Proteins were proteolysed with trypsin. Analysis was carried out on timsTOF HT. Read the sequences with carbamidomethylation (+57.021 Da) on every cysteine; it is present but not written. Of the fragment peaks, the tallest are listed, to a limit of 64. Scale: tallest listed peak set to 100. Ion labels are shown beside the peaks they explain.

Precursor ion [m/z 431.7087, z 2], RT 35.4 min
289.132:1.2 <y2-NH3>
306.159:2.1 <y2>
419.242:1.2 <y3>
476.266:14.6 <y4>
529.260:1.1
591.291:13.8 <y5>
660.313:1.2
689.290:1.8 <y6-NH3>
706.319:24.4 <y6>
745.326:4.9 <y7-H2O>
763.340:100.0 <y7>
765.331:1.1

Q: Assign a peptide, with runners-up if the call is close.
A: VGN(+0.98)DGIMR - 0.99

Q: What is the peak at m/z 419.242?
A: m/z 419.242 is y3: the last 3 residues (IMR), charge 1+.

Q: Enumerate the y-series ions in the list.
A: y2, y3, y4, y5, y6 and y7.